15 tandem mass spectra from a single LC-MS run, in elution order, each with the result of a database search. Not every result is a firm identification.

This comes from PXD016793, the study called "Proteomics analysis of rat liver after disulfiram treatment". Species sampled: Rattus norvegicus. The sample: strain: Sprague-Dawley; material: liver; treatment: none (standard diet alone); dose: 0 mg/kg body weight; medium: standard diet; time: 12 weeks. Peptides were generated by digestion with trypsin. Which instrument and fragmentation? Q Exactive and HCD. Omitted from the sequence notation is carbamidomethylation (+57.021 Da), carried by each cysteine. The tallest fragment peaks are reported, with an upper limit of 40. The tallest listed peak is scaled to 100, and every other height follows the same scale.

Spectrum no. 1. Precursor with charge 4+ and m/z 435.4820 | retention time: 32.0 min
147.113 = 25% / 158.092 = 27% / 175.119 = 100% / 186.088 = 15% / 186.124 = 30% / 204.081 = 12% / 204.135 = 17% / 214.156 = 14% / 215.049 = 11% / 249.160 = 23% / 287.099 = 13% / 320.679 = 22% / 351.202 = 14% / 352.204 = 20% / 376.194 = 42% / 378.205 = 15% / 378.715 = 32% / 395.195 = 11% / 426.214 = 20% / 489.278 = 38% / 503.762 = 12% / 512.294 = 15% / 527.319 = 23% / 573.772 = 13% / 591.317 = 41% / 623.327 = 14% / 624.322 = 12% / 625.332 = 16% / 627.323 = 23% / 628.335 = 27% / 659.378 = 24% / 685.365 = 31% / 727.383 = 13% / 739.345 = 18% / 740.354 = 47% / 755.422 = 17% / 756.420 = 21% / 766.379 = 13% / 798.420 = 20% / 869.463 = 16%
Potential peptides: {"YLKQEAETGKPVTM[Oxidation]K": "fairly high"}
PTMs: oxidation on M14; Bonds covered: 5 of 14; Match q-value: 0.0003
Fragment ions: 147.113 is y(1)+; 249.160 is a(2)+; 351.202 is y(6)-H2O++; 395.195 is y(3)+; 503.762 is y(9)++; 527.319 is y(5)-CH4SO+; 591.317 is y(5)+; 623.327 is b(11)++
Another precursor seems to contribute: ACDGNVDHAATHISNR, 4+, precursor 435.20. Ions: 175.119 is y(1)+; 376.194 is y(3)+; 489.278 is y(4)+; 727.383 is y(6)+; 798.420 is y(7)+; 869.463 is y(8)+

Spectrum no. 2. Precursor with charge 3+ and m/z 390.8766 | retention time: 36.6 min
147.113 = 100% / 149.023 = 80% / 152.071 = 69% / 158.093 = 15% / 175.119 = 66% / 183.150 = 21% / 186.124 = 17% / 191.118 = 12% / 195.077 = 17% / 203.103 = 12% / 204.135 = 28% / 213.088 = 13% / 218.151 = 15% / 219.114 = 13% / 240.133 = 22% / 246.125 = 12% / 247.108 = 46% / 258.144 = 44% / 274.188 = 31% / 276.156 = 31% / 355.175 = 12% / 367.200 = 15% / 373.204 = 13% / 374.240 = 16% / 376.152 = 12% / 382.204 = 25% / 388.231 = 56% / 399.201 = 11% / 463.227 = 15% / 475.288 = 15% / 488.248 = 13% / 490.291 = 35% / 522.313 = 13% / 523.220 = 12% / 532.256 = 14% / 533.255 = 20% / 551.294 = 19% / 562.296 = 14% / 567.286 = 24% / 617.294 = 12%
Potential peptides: {"KVVYENAYGK": "fairly high"}
PTMs: none; Bonds covered: 3 of 9; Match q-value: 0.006
Fragment ions: 147.113 is y(1)+; 186.124 is y(2)-H2O+; 204.135 is y(2)+; 367.200 is y(3)+; 463.227 is y(8)-H2O++

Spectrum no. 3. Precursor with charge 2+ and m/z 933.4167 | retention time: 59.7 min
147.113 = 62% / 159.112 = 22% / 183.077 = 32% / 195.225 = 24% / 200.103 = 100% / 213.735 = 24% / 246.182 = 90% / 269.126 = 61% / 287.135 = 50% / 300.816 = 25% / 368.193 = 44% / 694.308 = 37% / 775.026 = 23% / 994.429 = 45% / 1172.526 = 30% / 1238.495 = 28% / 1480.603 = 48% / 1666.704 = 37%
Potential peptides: {"AQSVLEEDHYGM[Oxidation]EDVK": "high"}
PTMs: oxidation on M12; Bonds covered: 8 of 15; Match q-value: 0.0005
Fragment ions: 147.113 is y(1)+; 183.077 is b(2)-NH3+; 200.103 is b(2)+; 246.182 is y(2)+; 269.126 is b(3)-H2O+; 287.135 is b(3)+; 368.193 is b(4)-H2O+; 694.308 is y(6)+; 994.429 is y(8)+; 1172.526 is b(10)+; 1238.495 is y(10)+; 1480.603 is y(12)+; 1666.704 is y(14)+

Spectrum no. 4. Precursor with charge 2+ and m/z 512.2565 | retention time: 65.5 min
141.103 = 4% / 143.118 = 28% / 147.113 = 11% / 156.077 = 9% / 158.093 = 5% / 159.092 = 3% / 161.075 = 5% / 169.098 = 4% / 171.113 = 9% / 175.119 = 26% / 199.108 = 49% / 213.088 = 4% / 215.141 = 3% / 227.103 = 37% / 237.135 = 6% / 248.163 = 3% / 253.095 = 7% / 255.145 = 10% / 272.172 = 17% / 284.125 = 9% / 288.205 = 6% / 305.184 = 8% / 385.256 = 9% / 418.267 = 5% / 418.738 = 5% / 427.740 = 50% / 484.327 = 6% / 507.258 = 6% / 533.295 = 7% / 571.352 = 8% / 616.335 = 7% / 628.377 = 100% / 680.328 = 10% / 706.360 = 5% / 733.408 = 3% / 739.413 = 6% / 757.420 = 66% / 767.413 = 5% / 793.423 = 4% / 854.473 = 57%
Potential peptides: {"ETLM[Oxidation]DLGTK": "fairly high"}
PTMs: oxidation on M4; Bonds covered: 7 of 8; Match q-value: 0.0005
Fragment ions: 147.113 is y(1)+; 213.088 is b(2)-H2O+; 248.163 is y(2)+; 305.184 is y(3)+; 418.267 is y(4)+; 533.295 is y(5)+; 616.335 is y(6)-CH4SO+; 680.328 is y(6)+; 793.423 is y(7)+
Another precursor seems to contribute: AVPEGSVIPR, 2+, precursor 512.79. Ions: 171.113 is b(2)+; 175.119 is y(1)+; 272.172 is y(2)+; 385.256 is y(3)+; 484.327 is y(4)+; 628.377 is y(6)+; 757.420 is y(7)+; 854.473 is y(8)+

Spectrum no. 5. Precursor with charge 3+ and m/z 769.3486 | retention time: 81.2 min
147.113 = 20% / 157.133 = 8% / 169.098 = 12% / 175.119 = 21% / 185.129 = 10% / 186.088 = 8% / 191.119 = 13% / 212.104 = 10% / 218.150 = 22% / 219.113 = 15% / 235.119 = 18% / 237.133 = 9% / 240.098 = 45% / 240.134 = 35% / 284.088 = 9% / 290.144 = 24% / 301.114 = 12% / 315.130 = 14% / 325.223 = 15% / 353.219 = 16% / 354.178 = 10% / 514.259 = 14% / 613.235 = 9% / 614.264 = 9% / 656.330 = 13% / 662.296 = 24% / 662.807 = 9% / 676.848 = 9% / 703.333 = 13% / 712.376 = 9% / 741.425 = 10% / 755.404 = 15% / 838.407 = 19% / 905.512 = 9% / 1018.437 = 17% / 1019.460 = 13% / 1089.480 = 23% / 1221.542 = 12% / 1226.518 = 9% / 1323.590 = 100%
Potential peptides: {"[Acetyl]-SQGDSNPAAIPHAAEDIQGDDR": "fairly high"}
PTMs: acetylation on the N-terminus; Bonds covered: 9 of 21; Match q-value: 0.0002
Fragment ions: 157.133 is internal AI-CO; 169.098 is internal PA; 175.119 is y(1)+; 185.129 is internal AI; 186.088 is internal QG; 212.104 is internal NP; 235.119 is internal PH; 240.098 is b(2)-H2O+; 240.134 is internal PAA; 290.144 is y(2)+; 301.114 is internal QGD; 315.130 is b(3)+; 353.219 is internal PAAI; 354.178 is internal NPAA; 662.296 is y(12)++; 703.333 is y(6)+; 838.407 is y(16)++; 1018.437 is y(9)+; 1089.480 is y(10)+; 1226.518 is y(11)+; 1323.590 is y(12)+

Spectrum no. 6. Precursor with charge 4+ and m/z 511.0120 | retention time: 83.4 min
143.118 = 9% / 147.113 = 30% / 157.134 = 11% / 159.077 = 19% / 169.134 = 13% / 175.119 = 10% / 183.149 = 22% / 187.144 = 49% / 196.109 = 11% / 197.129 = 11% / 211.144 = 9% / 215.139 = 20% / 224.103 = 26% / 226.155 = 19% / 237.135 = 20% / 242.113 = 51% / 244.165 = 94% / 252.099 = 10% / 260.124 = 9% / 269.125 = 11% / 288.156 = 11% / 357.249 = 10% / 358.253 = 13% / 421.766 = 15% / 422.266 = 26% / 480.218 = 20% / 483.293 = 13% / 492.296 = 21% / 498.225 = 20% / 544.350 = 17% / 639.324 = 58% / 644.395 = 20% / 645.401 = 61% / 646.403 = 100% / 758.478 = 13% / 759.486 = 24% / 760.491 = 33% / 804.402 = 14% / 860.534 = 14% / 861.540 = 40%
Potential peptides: {"VHSSSLQFTLHCALQANK": "low"}
Fragment ions: 147.113 is y(1)+; 237.135 is b(2)+; 480.218 is b(5)-H2O+; 498.225 is b(5)+; 804.402 is y(7)+

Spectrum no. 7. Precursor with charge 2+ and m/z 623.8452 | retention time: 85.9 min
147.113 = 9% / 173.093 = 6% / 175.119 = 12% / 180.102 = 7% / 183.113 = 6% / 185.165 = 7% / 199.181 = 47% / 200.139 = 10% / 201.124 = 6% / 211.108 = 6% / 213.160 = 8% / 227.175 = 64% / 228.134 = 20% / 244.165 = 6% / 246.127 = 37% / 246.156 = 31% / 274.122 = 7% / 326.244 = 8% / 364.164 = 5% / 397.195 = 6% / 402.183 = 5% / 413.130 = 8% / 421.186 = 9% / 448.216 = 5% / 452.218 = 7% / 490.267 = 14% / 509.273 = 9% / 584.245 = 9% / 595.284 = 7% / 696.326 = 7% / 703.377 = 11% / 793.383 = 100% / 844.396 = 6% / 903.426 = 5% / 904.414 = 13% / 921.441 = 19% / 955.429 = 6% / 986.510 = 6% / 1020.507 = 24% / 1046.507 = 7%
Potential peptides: {"ILVQPTFSDAR": "high"}
PTMs: none; Bonds covered: 8 of 10; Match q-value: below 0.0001
Fragment ions: 175.119 is y(1)+; 185.165 is internal LV-CO; 199.181 is a(2)+; 200.139 is internal VQ-CO; 213.160 is internal LV; 227.175 is b(2)+; 228.134 is internal VQ; 246.156 is y(2)+; 326.244 is b(3)+; 397.195 is y(7)++; 448.216 is y(4)+; 452.218 is y(8)-H2O++; 595.284 is y(5)+; 696.326 is y(6)+; 793.383 is y(7)+; 903.426 is y(8)-H2O+; 904.414 is y(8)-NH3+; 921.441 is y(8)+; 1020.507 is y(9)+

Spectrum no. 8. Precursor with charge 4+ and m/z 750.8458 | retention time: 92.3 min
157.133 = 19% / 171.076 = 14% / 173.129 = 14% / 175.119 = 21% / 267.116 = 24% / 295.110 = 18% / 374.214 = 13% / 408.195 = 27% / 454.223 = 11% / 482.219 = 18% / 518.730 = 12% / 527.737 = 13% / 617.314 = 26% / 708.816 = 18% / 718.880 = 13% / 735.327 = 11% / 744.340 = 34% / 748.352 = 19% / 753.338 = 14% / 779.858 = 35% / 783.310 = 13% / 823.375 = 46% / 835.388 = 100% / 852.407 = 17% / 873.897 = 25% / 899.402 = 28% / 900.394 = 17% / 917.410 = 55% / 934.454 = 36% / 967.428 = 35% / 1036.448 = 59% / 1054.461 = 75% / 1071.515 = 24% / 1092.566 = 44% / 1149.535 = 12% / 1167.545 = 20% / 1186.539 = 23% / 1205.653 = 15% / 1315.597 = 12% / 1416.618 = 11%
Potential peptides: {"ALCHPSSVDSLSTSAATEDHVSMGGWAAR": "high"}
PTMs: only the fixed ones; Bonds covered: 19 of 28; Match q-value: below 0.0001
Fragment ions: 157.133 is a(2)+; 175.119 is y(1)+; 454.223 is a(4)+; 482.219 is b(4)+; 518.730 is b(10)-H2O++; 527.737 is b(10)++; 617.314 is y(6)+; 708.816 is y(13)++; 735.327 is b(7)-H2O+; 744.340 is y(14)++; 748.352 is y(7)+; 753.338 is b(7)+; 779.858 is y(15)++; 823.375 is y(16)++; 835.388 is y(8)+; 852.407 is b(8)+; 873.897 is y(17)++; 917.410 is y(18)++; 934.454 is y(9)+; 967.428 is b(9)+; 1036.448 is b(10)-H2O+; 1054.461 is b(10)+; 1071.515 is y(10)+; 1149.535 is b(11)-H2O+; 1167.545 is b(11)+; 1186.539 is y(11)+; 1315.597 is y(12)+; 1416.618 is y(13)+

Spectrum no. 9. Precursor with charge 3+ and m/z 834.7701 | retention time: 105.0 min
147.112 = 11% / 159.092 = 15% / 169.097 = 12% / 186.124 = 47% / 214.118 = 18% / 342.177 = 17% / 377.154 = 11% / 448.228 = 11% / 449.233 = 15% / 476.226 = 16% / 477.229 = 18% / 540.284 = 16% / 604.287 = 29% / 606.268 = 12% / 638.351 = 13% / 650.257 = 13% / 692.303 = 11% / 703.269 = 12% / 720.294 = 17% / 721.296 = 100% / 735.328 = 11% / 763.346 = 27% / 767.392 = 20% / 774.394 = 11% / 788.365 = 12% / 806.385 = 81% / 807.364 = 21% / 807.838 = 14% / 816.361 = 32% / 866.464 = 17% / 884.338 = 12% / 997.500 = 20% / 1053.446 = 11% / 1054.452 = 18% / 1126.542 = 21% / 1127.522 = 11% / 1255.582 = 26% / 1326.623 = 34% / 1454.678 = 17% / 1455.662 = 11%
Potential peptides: {"VMDNLNLPKPHQIDIAVPANM[Oxidation]R": "low"}
Fragment ions: 604.287 is y(5)+; 774.394 is y(7)+
Another precursor seems to contribute: NVQAEEMVEFSSGLK, 2+, precursor 834.40. Ions: 147.112 is y(1)+; 214.118 is b(2)+; 342.177 is b(3)+; 638.351 is y(6)+; 767.392 is y(7)+; 866.464 is y(8)+; 997.500 is y(9)+; 1126.542 is y(10)+; 1255.582 is y(11)+; 1326.623 is y(12)+; 1454.678 is y(13)+

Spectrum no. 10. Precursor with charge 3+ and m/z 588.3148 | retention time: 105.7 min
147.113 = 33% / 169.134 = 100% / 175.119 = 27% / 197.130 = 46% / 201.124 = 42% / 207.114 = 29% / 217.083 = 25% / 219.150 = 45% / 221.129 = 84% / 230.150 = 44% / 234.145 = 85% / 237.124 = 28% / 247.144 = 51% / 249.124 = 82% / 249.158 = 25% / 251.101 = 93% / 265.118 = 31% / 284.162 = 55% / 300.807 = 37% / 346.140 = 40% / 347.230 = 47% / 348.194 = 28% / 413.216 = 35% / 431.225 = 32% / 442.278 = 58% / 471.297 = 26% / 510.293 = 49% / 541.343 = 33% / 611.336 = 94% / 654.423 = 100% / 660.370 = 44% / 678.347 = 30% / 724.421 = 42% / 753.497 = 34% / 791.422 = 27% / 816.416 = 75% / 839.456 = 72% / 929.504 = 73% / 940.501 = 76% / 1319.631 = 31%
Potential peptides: {"TKPVSFYTDITYLSK": "high"}
PTMs: none; Bonds covered: 10 of 14; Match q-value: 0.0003
Fragment ions: 147.113 is y(1)+; 230.150 is b(2)+; 234.145 is y(2)+; 284.162 is internal PVS; 347.230 is y(3)+; 510.293 is y(4)+; 611.336 is y(5)+; 660.370 is b(6)+; 724.421 is y(6)+; 839.456 is y(7)+; 940.501 is y(8)+

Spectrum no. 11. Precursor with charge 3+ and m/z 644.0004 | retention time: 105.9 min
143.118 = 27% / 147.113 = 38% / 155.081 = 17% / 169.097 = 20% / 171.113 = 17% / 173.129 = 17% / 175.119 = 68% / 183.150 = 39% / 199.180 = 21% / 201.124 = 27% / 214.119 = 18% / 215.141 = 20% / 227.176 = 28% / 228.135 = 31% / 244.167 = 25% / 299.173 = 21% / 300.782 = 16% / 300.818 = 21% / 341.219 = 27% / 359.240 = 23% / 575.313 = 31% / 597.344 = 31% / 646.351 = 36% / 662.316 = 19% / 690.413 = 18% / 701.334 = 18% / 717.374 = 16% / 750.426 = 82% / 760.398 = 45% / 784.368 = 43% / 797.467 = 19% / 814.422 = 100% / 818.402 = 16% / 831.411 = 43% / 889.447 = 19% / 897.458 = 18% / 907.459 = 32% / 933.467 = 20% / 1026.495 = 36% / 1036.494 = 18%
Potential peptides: {"QLFDSAVGAVQPGPM[Oxidation]LQR": "fairly high"}
PTMs: oxidation on M15; Bonds covered: 6 of 17; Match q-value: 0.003
Fragment ions: 175.119 is y(1)+; 228.135 is internal AVG; 299.173 is internal AVQ; 662.316 is b(6)+; 717.374 is y(6)+; 750.426 is y(7)-CH4SO+; 814.422 is y(7)+; 818.402 is b(8)+; 889.447 is b(9)+
Another precursor seems to contribute: IQHGSGFGIEFNATDALR, 3+, precursor 644.99. Ions: 359.240 is y(3)+; 575.313 is y(5)+; 646.351 is y(6)+; 760.398 is y(7)+; 897.458 is b(9)+; 907.459 is y(8)+

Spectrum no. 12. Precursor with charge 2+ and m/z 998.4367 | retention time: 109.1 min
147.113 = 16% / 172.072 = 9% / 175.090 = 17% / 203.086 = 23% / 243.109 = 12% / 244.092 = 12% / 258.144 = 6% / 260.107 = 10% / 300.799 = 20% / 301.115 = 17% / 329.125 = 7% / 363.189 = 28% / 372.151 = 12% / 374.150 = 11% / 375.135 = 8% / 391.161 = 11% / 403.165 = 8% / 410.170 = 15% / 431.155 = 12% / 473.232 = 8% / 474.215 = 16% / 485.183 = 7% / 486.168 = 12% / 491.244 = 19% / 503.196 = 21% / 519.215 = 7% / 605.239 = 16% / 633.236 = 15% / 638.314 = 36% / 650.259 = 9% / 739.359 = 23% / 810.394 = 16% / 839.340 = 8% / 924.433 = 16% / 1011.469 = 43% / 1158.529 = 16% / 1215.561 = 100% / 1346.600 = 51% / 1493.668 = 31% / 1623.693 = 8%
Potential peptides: {"MAGNEFMGFSNATFQSEK": "high"}
PTMs: none; Bonds covered: 15 of 17; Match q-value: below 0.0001
Fragment ions: 147.113 is y(1)+; 172.072 is internal GN; 175.090 is a(2)+; 203.086 is b(2)+; 243.109 is internal AGN; 244.092 is internal NE; 258.144 is y(2)-H2O+; 260.107 is b(3)+; 301.115 is internal GNE; 363.189 is y(3)+; 372.151 is internal AGNE; 374.150 is b(4)+; 391.161 is internal NEF; 473.232 is y(4)-H2O+; 474.215 is y(4)-NH3+; 485.183 is b(5)-H2O+; 486.168 is b(5)-NH3+; 491.244 is y(4)+; 503.196 is b(5)+; 633.236 is b(6)-NH3+; 638.314 is y(5)+; 650.259 is b(6)+; 739.359 is y(6)+; 810.394 is y(7)+; 924.433 is y(8)+; 1011.469 is y(9)+; 1158.529 is y(10)+; 1215.561 is y(11)+; 1346.600 is y(12)+; 1493.668 is y(13)+

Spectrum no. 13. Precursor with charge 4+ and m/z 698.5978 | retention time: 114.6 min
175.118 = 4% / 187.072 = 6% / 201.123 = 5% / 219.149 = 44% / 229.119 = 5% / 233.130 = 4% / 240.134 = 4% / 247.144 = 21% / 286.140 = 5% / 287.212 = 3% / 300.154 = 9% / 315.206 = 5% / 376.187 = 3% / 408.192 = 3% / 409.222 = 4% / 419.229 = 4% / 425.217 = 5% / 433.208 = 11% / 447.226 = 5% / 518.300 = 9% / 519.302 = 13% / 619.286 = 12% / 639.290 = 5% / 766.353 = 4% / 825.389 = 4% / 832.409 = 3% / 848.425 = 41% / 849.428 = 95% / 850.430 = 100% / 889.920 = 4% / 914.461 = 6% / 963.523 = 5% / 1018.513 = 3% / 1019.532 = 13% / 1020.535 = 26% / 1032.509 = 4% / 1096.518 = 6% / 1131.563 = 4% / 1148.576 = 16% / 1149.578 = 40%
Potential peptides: {"EKPYPVAEVEQLDRLEEFPNTCK": "fairly high"}
PTMs: only the fixed ones; Bonds covered: 5 of 22; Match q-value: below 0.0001
Fragment ions: 240.134 is b(2)-H2O+; 408.192 is y(3)+; 619.286 is y(5)+; 766.353 is y(6)+; 889.920 is y(14)++; 914.461 is b(8)+

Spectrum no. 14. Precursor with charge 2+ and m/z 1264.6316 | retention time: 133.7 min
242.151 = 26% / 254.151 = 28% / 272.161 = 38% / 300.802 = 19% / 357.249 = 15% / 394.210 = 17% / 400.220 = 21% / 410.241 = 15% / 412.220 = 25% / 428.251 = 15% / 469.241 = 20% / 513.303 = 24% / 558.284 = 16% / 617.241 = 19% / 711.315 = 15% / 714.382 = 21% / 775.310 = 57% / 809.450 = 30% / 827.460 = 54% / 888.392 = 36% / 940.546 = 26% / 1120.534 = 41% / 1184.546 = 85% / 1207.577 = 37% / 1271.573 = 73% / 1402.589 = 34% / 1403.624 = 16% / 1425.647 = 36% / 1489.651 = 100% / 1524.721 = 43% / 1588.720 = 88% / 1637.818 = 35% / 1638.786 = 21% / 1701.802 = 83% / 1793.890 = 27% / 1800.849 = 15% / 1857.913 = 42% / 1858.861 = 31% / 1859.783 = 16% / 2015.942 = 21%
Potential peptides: {"ISALQSAGVIVSMSPAQLGTCM[Oxidation]YK": "high"}
PTMs: oxidation on M22; Bonds covered: 12 of 23; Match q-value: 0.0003
Fragment ions: 242.151 is internal LQ; 254.151 is b(3)-H2O+; 272.161 is b(3)+; 400.220 is internal SALQ; 410.241 is internal PAQL; 513.303 is b(5)+; 617.241 is y(4)+; 711.315 is y(6)-CH4SO+; 775.310 is y(6)+; 809.450 is b(9)-H2O+; 827.460 is b(9)+; 888.392 is y(7)+; 940.546 is b(10)+; 1120.534 is y(21)-NH3++; 1184.546 is y(10)+; 1207.577 is y(11)-CH4SO+; 1271.573 is y(11)+; 1425.647 is y(13)-CH4SO+; 1489.651 is y(13)+; 1524.721 is y(14)-CH4SO+; 1588.720 is y(14)+; 1701.802 is y(15)+; 1793.890 is y(17)-CH4SO+; 1800.849 is y(16)+; 1857.913 is y(17)+; 2015.942 is y(19)+

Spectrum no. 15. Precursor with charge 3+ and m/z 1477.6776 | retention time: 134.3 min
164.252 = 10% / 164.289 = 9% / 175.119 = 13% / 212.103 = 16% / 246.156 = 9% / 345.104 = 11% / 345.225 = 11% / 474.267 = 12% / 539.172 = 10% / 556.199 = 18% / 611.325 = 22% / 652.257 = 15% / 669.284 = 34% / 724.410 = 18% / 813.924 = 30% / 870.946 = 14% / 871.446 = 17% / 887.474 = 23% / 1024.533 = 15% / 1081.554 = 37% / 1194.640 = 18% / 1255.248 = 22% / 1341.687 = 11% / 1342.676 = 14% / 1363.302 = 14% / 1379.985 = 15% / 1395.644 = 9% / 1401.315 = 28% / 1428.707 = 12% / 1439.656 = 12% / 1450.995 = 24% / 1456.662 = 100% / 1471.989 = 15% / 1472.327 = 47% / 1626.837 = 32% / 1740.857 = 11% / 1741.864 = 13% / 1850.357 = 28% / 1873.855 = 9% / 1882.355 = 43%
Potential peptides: {"DDNPNLPPFQRPEAEAM[Oxidation]CTSFQENPTSFLGHYLHEVAR": "fairly high"}
PTMs: oxidation on M17; Bonds covered: 15 of 37; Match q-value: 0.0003
Fragment ions: 175.119 is y(1)+; 212.103 is internal NP; 246.156 is y(2)+; 345.104 is b(3)+; 345.225 is y(3)+; 474.267 is y(4)+; 539.172 is b(5)-NH3+; 556.199 is b(5)+; 611.325 is y(5)+; 652.257 is b(6)-NH3+; 669.284 is b(6)+; 724.410 is y(6)+; 813.924 is y(14)++; 870.946 is y(15)++; 871.446 is y(15)++ isotope; 887.474 is y(7)+; 1024.533 is y(8)+; 1081.554 is y(9)+; 1194.640 is y(10)+; 1626.837 is y(14)+